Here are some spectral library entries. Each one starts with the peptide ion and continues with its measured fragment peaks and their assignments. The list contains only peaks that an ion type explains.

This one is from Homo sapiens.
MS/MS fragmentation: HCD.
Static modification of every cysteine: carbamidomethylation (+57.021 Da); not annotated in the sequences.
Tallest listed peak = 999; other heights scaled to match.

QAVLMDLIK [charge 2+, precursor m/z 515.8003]
129.102 72 y1-H2O+
130.087 190 y1-NH3+
147.112 318 y1+
172.108 195 a2+
182.092 245 b2-H2O+
183.077 50 b2-NH3+
185.164 54 int. VL-CO
200.103 153 b2+
213.160 36 int. VL
229.117 31 int. DL
247.076 32 int. MD
260.197 169 y2+
281.160 72 b3-H2O+
282.144 181 b3-NH3+
299.170 73 b3+
360.157 410 int. LMD
366.717 31 y6++
373.279 181 y3+
394.241 39 b4-H2O+
395.228 54 b4-NH3+
416.252 41 y7++
473.242 196 int. LMDL
488.309 310 y4+
506.794 999 precursor-H2O++
525.280 43 b5-H2O+
619.346 874 y5+
640.309 550 b6-H2O+
732.430 831 y6+
753.393 370 b7-H2O+
831.497 636 y7+
866.480 127 b8-H2O+
902.539 55 y8+
Reliability: 99%